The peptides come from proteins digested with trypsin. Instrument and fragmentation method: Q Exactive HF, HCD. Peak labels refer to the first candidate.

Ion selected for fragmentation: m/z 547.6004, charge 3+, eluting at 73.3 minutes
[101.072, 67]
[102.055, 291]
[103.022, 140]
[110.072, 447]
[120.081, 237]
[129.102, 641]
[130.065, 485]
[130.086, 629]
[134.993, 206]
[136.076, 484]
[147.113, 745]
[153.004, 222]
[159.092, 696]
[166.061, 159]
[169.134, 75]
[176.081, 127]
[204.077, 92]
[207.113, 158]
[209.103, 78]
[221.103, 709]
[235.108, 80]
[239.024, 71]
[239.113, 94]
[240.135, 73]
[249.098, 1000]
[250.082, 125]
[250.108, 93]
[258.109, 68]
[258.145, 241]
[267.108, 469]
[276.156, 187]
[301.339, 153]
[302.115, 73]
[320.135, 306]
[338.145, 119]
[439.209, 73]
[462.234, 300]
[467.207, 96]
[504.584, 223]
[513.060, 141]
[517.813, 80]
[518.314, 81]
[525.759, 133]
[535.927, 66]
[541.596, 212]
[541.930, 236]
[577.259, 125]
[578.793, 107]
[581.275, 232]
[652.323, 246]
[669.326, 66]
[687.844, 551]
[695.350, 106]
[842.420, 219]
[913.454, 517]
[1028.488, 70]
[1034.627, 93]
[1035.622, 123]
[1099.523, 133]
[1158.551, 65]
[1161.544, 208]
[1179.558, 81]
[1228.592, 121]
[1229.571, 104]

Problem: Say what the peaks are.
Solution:
ion	m/z
y1 +K	147.11
y2 +E	276.16
y3 +W	462.23
y4 +D	577.26
y8^2	578.79
y9^2 +F	652.32
y10^2 +A	687.84
y11^3 +H	504.58
b2 +EH	267.11
b3 +A	338.15
b9	1179.56
y1-H2O	129.10
y1-NH3	130.09
y2-H2O	258.15
b2-H2O	249.10
b3-H2O	320.14
b4-H2O	467.21
b9-H2O	1161.54
b9-H2O^2	581.28
a1	102.06
a2	239.11
precursor-H2O^3	541.60
precursor-NH3^3	541.93
internal HA	209.10
internal DW	302.12
imm H	110.07
imm F	120.08
imm Y	136.08
imm W	159.09

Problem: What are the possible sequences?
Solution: EHAFFRYIDWEK
Chance of being right: 99%